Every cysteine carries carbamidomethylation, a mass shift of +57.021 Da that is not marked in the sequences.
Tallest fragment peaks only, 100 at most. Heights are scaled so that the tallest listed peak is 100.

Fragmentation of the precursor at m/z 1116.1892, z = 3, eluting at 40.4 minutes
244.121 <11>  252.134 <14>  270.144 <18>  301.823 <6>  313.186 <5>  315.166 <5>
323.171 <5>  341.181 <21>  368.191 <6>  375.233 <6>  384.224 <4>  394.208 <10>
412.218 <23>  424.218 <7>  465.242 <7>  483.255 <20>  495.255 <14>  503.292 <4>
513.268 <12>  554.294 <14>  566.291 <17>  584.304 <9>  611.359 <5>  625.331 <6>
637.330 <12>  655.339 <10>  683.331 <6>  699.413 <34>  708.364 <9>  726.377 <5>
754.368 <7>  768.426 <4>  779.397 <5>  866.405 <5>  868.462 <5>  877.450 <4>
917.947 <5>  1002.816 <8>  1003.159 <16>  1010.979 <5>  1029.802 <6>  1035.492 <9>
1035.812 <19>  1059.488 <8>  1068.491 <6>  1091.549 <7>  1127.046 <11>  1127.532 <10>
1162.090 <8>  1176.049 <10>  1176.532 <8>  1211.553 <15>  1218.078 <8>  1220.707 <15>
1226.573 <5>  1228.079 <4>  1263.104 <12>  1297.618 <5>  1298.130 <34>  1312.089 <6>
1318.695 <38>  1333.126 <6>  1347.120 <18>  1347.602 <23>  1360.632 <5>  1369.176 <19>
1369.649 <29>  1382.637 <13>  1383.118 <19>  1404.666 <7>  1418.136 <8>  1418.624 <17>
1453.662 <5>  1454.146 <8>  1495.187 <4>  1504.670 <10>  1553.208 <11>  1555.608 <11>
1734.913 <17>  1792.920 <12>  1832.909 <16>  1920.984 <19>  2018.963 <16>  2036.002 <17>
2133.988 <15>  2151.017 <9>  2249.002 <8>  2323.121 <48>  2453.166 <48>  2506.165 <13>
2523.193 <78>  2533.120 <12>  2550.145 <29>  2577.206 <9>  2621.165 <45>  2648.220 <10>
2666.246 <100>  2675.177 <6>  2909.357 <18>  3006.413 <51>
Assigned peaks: 375.233 (y3 +SIR), 503.292 (y4 +Q), 699.413 (y6 +PV), 866.405 (y7 +S(+79.97)), 1091.549 (y9 +PK), 1318.695 (y11 +AR), 1832.909 (y16), 2018.963 (y18 +AD), 2133.988 (y19 +D), 2249.002 (y20 +D), 2550.145 (y23 +EAT), 2621.165 (y24 +A), 341.181 (b4), 513.268 (b6 +TA), 584.304 (b7 +A), 655.339 (b8 +A), 726.377 (b9 +A), 768.426 (y7-H3PO4), 1220.707 (y11-H3PO4), 1734.913 (y16-H3PO4), 1920.984 (y18-H3PO4), 2036.002 (y19-H3PO4), 2151.017 (y20-H3PO4), 2323.121 (y22-H3PO4), 2533.120 (y23-NH3), 1226.573 (y23-H3PO4(2+)), 2523.193 (y24-H3PO4), 2675.177 (y25-NH3), 1297.618 (y25-H3PO4(2+)), 1333.126 (y26-H3PO4(2+)), 1495.187 (y29-NH3(2+)), 323.171 (b4-H2O), 424.218 (b5-H2O), 495.255 (b6-H2O), 566.291 (b7-H2O), 637.330 (b8-H2O), 708.364 (b9-H2O), 779.397 (b10-H2O), 313.186 (a4), 252.134 (int APT-H2O), 270.144 (int APT), 315.166 (int VQS), 412.218 (int PVQS), 483.255 (int PTAAAA)
Peptide: TAAPTAAAAAEATDDADAEQADARPKS(+79.97)PVQSIR
ID confidence: 75%
Other candidates: TAPATAAAAAEATDDADAEQADARPKS(+79.97)PVQSIR, 20%
Measured neutral mass: 3345.546 Da

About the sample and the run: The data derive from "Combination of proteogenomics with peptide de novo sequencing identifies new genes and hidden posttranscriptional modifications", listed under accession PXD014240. The sample material stems from Sordaria macrospora. Conditions of this sample: strain: R19027 (wild type); genotype: wild type; genome: PRJNA391581; material: mycelium; time: 7 days; medium: BMM liquid medium; method: trypsin digestion, pH 8. The digesting enzyme was trypsin.